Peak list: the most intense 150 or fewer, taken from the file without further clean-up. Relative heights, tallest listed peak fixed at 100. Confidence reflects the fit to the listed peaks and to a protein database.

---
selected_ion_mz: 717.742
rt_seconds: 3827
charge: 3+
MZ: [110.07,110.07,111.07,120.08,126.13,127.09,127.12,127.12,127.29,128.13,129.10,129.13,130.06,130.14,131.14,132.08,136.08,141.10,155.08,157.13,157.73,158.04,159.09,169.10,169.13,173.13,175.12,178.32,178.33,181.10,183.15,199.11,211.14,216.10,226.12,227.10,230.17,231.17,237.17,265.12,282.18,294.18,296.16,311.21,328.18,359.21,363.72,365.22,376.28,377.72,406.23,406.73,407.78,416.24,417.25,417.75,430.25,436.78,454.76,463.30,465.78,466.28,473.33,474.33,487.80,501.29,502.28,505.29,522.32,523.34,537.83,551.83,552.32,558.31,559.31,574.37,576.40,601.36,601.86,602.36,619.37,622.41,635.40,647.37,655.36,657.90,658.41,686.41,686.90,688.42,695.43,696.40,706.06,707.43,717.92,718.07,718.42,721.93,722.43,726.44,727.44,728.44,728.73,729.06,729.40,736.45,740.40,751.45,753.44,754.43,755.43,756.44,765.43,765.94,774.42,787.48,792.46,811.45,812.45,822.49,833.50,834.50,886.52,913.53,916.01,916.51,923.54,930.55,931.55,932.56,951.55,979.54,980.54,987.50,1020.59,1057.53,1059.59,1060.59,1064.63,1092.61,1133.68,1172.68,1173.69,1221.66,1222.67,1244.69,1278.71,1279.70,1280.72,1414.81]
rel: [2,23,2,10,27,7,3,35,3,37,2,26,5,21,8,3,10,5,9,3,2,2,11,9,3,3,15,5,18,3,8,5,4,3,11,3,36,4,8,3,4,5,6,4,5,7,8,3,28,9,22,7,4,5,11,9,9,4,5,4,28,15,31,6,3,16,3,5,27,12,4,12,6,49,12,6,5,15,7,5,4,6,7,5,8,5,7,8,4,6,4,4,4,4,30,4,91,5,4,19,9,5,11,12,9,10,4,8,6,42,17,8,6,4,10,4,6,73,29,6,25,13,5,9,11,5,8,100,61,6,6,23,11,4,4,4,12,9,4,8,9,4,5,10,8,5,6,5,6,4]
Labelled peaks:
y1: 175.12
y4: 522.32
y5: 635.40
y6: 736.45
y7: 833.50
y7++: 417.25
y8: 930.55
y8++: 465.78
y9: 1059.59
y10: 1172.68
b1: 359.21
b2: 430.25
b3: 501.29
b4: 558.31
b5: 655.36
b6: 754.43
b7: 811.45
b9: 979.54
b11: 1221.66
y4-NH3: 505.29
y8-NH3: 913.53
a6: 726.44
a9: 951.55
internal GP-CO: 127.09
internal PA-CO: 141.10
internal GP: 155.08
internal PA: 169.10
internal PT-H2O: 181.10
internal LP-CO: 183.15
internal PT: 199.11
internal LP: 211.14
internal AGP: 226.12
internal EP: 227.10
internal PAL: 282.18
internal PPT: 296.16
Imm-H: 110.07
cleaved tag: 230.17
reporter: 126.13
reporter: 127.12
reporter: 128.13
reporter: 129.13
reporter: 130.14
reporter: 131.14
Imm-H M+1: 111.07
cleaved tag M+1: 231.17
y7++ M+1: 417.75
y8++ M+1: 466.28
b4 M+1: 559.31
a6 M+1: 727.44
a6 M+2: 728.44
b6 M+1: 755.43
b6 M+2: 756.44
b7 M+1: 812.45
y7 M+1: 834.50
y8 M+1: 931.55
y8 M+2: 932.56
b9 M+1: 980.54
y9 M+1: 1060.59
y10 M+1: 1173.69
b11 M+1: 1222.67
Best match: [TMT6plex]-EAAGPVGPALEPPTLPLHR
Confidence in the match: 99%
Modified residues: a TMT 6/10/11-plex tag on the N-terminus
Chemical formula: C95[13C]4H160N25[15N]O27
Calculated mass: 2150.2051 Da
Cleavages seen: 15 of 18
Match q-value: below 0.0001
Source protein: Phosphatidylinositol 3-kinase regulatory subunit beta (PIK3R2, O00459)
Organism: Homo sapiens
Precursor neutral mass: 2150.204 Da

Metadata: Sample: Homo sapiens. Digestion enzyme: trypsin. The instrument in this experiment was Orbitrap Fusion Lumos; ions were fragmented by HCD.